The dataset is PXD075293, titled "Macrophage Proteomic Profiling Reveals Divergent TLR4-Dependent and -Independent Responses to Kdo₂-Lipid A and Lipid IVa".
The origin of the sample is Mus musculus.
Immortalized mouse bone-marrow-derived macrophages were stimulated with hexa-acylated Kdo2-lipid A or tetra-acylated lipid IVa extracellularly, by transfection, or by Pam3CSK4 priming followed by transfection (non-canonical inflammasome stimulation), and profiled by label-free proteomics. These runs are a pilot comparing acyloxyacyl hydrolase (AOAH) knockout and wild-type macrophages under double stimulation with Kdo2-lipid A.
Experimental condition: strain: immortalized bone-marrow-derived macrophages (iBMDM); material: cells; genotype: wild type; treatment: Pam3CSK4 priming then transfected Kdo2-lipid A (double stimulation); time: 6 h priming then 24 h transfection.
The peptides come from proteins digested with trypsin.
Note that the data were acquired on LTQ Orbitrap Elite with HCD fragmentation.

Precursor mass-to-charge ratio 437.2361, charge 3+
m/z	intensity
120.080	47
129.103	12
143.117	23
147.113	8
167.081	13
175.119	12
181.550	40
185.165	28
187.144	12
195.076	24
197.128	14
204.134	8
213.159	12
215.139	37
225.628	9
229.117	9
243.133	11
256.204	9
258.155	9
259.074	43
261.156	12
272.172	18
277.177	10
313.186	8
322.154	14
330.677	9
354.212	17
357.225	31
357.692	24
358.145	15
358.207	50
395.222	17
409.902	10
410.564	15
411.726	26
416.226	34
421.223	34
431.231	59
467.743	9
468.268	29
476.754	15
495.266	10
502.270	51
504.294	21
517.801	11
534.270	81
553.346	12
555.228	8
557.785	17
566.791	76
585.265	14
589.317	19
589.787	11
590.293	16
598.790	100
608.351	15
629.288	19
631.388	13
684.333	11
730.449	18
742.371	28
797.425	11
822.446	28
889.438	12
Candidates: no peptide assigned